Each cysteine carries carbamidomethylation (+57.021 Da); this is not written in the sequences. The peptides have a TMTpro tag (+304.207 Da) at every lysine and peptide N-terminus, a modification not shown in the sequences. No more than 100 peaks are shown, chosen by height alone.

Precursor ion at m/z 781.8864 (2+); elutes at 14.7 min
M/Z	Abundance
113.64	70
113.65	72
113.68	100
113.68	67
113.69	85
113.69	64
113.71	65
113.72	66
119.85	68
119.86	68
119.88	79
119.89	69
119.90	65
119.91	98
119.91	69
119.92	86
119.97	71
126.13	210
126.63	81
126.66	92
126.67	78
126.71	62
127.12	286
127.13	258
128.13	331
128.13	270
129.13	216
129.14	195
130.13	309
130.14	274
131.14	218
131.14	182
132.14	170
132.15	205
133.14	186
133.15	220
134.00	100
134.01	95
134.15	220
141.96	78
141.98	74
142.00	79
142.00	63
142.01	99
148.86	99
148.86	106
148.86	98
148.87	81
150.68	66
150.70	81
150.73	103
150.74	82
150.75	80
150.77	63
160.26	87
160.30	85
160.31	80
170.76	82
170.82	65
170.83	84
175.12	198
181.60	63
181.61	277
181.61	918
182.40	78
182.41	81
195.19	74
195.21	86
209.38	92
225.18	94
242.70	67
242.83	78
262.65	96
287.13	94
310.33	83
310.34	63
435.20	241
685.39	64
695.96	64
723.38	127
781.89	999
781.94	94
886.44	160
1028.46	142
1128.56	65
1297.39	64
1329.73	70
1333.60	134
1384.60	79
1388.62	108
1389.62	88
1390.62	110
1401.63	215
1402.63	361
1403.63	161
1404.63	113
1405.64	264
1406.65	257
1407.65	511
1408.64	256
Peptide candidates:
#1 TETSYLEMER [strong]
Molecular formula: C60[13C]7H108N14[15N]2O24S; Matched intensity: 40%; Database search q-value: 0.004; Protein: Histone-lysine N-methyltransferase SETD2 (SETD2, Q9BYW2); Residues: 497-506; Taxon: Homo sapiens; Precursor neutral mass: 1561.758 Da
Peak labels: y1 at 175.12, y3 at 435.20, y8 at 1028.46, b4 at 723.38, b5 at 886.44, b7 at 1128.56, y2-NH3 at 287.13, precursor 2+ at 781.89, tag reporter at 126.13, tag reporter at 127.12, tag reporter at 127.13, tag reporter at 128.13, tag reporter at 128.13, tag reporter at 129.13, tag reporter at 129.14, tag reporter at 130.13, tag reporter at 130.14, tag reporter at 131.14, tag reporter at 131.14, tag reporter at 132.14, tag reporter at 132.15, tag reporter at 133.14, tag reporter at 133.15, tag reporter at 134.15

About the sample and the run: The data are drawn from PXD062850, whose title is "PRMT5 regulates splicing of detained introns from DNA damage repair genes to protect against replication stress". Organism: Homo sapiens. Sample conditions: material: Merkel cell carcinoma cells. Proteins were subjected to digestion with trypsin. MS2 spectra: HCD, acquired on Orbitrap Eclipse.